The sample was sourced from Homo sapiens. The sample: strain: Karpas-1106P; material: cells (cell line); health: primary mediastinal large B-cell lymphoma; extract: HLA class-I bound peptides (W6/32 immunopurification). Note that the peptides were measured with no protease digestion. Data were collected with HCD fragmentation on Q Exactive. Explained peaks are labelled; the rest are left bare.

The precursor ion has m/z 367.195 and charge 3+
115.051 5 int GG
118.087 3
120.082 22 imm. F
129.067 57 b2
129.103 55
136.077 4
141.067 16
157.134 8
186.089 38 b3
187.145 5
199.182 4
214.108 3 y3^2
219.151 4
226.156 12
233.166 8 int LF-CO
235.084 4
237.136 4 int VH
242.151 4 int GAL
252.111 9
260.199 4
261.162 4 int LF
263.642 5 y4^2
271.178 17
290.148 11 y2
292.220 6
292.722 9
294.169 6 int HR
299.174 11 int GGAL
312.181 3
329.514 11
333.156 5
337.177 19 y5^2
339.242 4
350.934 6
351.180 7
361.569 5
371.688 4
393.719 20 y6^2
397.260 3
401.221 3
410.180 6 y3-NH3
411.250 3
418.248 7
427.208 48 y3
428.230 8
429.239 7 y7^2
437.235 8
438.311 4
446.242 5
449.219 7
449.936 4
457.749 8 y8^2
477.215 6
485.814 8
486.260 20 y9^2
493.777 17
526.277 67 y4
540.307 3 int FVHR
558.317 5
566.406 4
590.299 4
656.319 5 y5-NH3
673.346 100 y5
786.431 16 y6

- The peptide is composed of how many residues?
  Number of residues: 11.

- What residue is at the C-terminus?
  That is aspartate (D).

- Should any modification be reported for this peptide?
  No, none to report.

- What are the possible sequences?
  GAGGALFVHRD 99%

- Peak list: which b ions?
  b2 and b3.